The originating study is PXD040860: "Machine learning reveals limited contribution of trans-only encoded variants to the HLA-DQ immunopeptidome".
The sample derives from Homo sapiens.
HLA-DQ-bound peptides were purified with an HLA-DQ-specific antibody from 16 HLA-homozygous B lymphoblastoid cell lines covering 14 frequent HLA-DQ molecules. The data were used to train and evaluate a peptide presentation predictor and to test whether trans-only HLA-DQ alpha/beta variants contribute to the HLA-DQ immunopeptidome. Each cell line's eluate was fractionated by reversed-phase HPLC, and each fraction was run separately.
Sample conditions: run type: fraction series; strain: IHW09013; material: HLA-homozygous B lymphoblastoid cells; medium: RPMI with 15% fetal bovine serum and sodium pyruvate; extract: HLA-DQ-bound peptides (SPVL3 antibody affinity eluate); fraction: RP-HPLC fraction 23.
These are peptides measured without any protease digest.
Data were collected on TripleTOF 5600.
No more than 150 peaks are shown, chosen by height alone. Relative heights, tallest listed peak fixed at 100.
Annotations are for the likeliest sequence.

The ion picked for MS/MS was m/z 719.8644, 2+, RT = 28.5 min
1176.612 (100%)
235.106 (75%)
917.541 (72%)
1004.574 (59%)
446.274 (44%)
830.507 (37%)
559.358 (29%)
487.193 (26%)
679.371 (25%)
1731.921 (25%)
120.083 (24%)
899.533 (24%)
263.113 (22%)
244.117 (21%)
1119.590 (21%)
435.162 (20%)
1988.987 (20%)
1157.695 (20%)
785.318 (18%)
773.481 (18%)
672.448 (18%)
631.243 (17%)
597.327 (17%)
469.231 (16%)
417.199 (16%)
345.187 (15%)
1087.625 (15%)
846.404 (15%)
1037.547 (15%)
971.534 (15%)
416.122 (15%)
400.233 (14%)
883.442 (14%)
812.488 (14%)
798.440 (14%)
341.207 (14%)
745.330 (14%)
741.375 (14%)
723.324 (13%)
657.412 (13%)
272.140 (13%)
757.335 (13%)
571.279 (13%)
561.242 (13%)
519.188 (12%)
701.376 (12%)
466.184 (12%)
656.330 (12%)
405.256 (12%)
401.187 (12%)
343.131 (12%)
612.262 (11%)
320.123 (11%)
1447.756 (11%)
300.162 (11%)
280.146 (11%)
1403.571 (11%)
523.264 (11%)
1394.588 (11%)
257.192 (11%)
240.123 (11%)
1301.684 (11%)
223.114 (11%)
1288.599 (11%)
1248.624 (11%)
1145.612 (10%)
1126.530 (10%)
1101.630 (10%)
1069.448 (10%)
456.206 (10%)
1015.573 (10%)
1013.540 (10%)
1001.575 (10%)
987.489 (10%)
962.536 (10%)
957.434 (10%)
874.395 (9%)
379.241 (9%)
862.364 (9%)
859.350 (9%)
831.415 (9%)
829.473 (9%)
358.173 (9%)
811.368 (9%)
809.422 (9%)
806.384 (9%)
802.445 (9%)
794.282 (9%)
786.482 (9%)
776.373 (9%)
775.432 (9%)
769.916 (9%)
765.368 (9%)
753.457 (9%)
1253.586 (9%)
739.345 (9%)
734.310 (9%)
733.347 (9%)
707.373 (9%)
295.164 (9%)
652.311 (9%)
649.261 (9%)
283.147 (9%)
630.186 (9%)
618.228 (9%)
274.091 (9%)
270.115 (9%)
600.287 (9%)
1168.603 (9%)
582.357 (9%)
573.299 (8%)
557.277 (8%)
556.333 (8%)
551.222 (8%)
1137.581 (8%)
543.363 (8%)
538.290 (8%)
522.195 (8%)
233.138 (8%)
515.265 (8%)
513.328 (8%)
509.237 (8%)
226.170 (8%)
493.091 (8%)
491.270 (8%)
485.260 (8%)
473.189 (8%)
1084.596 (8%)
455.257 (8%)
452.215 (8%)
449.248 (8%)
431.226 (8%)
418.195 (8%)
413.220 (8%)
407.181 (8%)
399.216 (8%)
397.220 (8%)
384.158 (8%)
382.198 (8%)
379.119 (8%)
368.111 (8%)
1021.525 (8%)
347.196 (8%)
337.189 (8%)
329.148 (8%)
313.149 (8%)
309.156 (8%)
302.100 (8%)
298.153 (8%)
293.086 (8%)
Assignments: 120.08 = imm(F), 235.11 = a2, 320.12 = b3, 446.27 = y4, 559.36 = y5, 672.45 = y6, 773.48 = y7, 812.49 = y8-H2O, 830.51 = y8, 862.36 = b9-H2O, 899.53 = y9-H2O, 917.54 = y9, 1004.57 = y10, 1119.59 = y11, 1176.61 = y12
Proposed sequence: DFGDSSGTLISRAL (confidence 99%)
Bond coverage: 9 of 13
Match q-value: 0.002
Source protein: Melanocyte protein PMEL (PMEL, P40967)
Position in protein: 261-274
Order not fixed by the main ion series: D1-F2, S11-L14